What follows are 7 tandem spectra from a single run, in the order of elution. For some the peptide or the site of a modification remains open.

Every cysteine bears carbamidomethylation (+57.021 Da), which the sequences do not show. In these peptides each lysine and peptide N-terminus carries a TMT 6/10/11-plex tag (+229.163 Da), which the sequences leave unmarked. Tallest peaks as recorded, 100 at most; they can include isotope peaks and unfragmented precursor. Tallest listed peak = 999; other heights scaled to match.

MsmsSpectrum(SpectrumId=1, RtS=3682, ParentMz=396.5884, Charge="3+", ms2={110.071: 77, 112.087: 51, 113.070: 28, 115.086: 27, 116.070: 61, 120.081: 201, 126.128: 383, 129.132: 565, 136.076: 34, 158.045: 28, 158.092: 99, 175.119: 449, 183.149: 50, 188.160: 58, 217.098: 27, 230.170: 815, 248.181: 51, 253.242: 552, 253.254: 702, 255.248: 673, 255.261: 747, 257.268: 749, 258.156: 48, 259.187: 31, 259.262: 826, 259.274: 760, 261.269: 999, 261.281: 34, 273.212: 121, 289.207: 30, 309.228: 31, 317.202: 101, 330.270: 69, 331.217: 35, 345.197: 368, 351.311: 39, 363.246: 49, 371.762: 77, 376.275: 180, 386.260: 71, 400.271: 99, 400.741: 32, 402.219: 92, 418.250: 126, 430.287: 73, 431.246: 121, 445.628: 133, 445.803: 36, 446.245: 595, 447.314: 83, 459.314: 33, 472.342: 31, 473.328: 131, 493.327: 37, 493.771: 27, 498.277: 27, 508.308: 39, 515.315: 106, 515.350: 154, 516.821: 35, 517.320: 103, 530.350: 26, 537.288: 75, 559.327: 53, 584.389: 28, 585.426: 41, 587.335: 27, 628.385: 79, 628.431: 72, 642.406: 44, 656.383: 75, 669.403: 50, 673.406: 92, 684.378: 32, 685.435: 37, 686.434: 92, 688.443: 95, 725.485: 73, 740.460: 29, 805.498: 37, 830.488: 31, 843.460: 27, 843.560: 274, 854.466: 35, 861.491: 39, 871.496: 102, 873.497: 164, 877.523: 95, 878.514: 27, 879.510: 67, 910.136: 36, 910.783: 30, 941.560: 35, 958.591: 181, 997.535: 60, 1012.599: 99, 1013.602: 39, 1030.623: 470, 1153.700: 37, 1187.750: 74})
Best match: no reliable match
Measured neutral mass: 1186.743 Da

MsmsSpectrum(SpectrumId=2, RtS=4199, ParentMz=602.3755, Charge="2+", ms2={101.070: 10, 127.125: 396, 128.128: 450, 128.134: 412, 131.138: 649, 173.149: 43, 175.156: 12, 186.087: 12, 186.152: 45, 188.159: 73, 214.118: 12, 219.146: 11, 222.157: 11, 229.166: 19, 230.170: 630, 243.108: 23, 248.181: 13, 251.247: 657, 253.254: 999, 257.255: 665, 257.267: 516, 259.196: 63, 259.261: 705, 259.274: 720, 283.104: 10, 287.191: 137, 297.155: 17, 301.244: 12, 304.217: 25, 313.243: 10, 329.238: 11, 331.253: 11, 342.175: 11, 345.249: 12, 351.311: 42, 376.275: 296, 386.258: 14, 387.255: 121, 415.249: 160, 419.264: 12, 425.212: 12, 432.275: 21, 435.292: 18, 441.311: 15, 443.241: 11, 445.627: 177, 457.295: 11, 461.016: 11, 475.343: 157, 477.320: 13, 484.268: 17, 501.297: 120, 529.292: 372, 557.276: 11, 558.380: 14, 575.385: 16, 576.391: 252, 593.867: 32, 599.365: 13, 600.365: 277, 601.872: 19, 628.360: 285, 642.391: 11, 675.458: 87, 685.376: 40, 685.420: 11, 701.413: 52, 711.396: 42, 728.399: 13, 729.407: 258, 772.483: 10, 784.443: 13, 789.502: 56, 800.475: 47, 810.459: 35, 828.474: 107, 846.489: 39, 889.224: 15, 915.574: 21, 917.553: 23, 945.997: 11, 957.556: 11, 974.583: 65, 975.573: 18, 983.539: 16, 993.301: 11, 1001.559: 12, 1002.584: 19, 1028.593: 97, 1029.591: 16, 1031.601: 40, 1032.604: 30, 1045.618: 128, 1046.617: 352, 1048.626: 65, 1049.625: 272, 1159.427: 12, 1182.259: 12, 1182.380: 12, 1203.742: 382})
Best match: GQNVTVK, 0.85; else another sequence or form, 0.15
Calculated mass: 1202.7389 Da
Matched intensity: 48%
Measured neutral mass: 1202.736 Da
Ions assigned: 101.070 is Q immonium; 127.125 is tag reporter; 128.128 is tag reporter; 128.134 is tag reporter; 131.138 is tag reporter; 230.170 is cleaved tag; 259.196 is a1; 287.191 is b1; 342.175 is internal QNV; 376.275 is y1; 387.255 is a2; 415.249 is b2; 475.343 is y2; 501.297 is a3; 529.292 is b3; 558.380 is y3-18; 576.391 is y3; 593.867 is precursor-17^2; 600.365 is a4; 628.360 is b4; 675.458 is y4; 701.413 is a5; 711.396 is b5-18; 729.407 is b5; 789.502 is y5; 810.459 is b6-18; 828.474 is b6; 917.553 is y6; 1203.742 is precursor

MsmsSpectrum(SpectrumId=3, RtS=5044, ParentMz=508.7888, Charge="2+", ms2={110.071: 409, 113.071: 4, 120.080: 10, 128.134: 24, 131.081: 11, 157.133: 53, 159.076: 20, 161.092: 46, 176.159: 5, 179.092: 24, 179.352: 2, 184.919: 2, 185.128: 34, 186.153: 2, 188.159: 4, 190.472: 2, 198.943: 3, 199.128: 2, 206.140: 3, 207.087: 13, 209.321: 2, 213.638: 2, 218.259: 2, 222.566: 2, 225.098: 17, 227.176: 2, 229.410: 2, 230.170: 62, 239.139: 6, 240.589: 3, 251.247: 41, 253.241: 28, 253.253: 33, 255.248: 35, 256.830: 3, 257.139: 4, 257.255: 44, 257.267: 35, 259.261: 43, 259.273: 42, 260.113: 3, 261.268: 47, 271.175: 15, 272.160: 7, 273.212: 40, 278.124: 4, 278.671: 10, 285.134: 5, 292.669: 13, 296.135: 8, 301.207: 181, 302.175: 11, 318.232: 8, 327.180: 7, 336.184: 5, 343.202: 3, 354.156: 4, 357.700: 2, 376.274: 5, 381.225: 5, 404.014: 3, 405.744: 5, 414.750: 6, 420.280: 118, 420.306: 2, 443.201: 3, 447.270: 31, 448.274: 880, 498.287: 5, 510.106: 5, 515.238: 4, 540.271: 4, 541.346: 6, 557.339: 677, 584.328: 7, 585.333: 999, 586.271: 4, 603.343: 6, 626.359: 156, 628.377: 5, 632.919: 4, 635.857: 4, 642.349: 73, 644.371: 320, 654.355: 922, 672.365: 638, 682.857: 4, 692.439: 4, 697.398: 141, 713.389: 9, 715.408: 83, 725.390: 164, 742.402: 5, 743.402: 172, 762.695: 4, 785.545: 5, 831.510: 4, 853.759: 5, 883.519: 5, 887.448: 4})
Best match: AFHSAIAA, 0.80; else another sequence or form, 0.20
Measured neutral mass: 1015.563 Da
Ions assigned: 110.071 is H immonium; 120.080 is F immonium; 128.134 is tag reporter; 131.081 is internal SA-28; 157.133 is internal AI-28; 159.076 is internal SA; 161.092 is y2; 185.128 is internal AI; 207.087 is internal HS-18; 225.098 is internal HS; 230.170 is cleaved tag; 257.139 is internal FH-28; 272.160 is internal SAI; 273.212 is a1; 278.124 is internal HSA-18; 285.134 is internal FH; 296.135 is internal HSA; 301.207 is b1; 420.280 is a2; 443.201 is internal FHSA; 448.274 is b2; 557.339 is a3; 585.333 is b3; 644.371 is a4; 654.355 is b4-18; 672.365 is b4; 715.408 is a5; 725.390 is b5-18; 743.402 is b5

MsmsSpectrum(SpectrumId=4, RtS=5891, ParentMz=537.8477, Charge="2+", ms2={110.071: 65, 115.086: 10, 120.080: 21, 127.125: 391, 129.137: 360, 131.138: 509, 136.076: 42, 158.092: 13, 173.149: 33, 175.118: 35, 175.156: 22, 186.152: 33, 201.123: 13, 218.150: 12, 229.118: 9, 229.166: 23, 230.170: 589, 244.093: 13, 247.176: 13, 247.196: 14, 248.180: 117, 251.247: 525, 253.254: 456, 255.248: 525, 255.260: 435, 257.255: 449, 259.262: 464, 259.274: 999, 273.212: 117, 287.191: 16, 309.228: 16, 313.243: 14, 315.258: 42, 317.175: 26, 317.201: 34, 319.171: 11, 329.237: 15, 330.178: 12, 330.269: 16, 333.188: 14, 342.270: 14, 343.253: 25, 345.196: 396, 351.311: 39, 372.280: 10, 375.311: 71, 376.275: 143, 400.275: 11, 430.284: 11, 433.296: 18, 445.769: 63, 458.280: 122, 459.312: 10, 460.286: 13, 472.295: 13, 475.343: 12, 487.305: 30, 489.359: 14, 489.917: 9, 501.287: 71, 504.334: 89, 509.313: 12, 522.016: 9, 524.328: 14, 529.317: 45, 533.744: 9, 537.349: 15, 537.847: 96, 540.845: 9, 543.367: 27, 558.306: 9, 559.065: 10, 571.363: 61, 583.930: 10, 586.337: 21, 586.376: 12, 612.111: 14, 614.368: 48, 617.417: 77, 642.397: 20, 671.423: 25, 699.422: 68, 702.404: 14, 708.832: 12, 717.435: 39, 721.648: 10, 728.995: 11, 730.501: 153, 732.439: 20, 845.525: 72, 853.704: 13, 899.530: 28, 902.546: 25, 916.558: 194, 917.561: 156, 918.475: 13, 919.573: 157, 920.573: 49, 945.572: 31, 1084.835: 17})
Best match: no confident match
Measured neutral mass: 1073.681 Da

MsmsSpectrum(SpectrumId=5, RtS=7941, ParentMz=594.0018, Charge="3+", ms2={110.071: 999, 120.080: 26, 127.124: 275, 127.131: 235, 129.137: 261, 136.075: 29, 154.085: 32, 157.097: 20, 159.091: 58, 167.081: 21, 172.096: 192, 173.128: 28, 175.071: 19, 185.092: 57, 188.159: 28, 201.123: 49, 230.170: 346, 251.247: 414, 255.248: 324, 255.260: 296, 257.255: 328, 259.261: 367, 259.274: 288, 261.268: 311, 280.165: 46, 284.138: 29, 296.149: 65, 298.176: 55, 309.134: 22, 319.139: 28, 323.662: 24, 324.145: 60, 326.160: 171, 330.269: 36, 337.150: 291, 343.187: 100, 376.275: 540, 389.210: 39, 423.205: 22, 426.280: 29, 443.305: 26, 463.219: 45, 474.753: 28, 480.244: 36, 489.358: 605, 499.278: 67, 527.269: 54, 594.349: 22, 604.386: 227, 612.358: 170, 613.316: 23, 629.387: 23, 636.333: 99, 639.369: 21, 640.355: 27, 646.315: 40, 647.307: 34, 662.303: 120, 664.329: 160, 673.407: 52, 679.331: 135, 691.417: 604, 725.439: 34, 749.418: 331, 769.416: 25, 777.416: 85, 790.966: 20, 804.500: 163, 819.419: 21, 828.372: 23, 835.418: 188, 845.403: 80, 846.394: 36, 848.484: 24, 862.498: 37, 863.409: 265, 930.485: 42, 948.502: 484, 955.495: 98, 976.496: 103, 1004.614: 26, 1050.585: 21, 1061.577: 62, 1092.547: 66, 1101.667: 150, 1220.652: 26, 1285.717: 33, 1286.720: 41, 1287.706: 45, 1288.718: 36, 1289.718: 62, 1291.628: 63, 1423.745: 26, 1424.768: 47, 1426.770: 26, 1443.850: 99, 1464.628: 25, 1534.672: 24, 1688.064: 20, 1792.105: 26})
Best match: GTNFIDAIDDIK, 0.55; else another sequence or form, 0.45
Measured neutral mass: 1778.984 Da
Ions assigned: 120.080 is F immonium; 127.124 is tag reporter; 127.131 is tag reporter; 129.137 is tag reporter; 230.170 is cleaved tag; 376.275 is y1; 489.358 is y2; 604.386 is y3; 930.485 is b7-18; 948.502 is b7; 1061.577 is b8; 1291.628 is b10

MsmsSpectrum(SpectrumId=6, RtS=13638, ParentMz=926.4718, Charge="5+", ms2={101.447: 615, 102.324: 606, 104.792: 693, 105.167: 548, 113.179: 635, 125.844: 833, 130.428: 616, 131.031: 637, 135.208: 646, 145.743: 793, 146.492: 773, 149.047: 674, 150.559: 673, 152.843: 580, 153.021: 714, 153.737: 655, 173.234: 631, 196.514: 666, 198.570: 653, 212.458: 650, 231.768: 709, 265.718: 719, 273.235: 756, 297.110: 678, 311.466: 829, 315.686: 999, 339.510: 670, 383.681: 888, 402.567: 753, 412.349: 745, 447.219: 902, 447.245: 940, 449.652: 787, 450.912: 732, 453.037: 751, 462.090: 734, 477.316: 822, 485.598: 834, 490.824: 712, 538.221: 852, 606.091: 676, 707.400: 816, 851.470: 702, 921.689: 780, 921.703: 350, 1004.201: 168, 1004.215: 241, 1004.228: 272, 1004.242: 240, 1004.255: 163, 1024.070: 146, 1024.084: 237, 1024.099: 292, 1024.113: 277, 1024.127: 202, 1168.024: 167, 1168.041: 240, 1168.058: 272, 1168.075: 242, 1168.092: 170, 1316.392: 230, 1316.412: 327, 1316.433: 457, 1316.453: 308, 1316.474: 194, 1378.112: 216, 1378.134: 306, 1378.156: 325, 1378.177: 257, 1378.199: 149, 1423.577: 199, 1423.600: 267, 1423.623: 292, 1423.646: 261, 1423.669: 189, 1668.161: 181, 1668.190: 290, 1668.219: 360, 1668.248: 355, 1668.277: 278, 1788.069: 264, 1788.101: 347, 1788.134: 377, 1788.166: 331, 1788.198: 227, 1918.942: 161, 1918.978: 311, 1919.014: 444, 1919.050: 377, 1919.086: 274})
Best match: no reliable match
Measured neutral mass: 4627.323 Da

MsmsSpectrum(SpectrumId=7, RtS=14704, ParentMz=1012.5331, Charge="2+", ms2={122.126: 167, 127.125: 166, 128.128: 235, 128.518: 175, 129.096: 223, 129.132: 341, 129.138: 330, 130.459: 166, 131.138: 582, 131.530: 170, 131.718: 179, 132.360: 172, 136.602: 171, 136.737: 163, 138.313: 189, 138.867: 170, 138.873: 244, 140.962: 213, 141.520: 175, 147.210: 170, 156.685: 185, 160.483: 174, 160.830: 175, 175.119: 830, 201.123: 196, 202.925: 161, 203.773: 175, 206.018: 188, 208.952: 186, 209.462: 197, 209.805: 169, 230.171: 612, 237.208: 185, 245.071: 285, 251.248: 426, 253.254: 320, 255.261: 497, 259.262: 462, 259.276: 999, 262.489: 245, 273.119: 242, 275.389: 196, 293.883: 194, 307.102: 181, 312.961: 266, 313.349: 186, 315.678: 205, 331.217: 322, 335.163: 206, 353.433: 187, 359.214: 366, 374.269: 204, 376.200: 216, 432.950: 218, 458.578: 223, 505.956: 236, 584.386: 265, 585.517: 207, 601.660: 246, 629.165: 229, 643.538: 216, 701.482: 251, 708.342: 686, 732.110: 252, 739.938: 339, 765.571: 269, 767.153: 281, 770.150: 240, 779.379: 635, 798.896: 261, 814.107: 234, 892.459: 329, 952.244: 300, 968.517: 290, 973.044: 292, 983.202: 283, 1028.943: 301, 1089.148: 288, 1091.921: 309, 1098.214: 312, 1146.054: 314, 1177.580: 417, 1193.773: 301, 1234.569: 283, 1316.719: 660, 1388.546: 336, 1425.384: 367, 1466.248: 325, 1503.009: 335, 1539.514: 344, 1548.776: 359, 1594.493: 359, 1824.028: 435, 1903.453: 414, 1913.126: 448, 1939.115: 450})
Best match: ESFDALVEGIIMSIDR, 0.70; else another sequence or form, 0.30
Measured neutral mass: 2023.052 Da
Ions assigned: 127.125 is tag reporter; 128.128 is tag reporter; 129.132 is tag reporter; 129.138 is tag reporter; 131.138 is tag reporter; 175.119 is y1; 230.171 is cleaved tag; 273.119 is y2-17; 331.217 is a1; 359.214 is b1; 708.342 is b4; 779.379 is b5; 892.459 is b6; 1177.580 is b9; 1316.719 is y12

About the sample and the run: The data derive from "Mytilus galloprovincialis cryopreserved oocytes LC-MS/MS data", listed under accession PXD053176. This one is from Mytilus galloprovincialis. For digestion, trypsin was used. Spectrometer: LTQ Orbitrap Elite.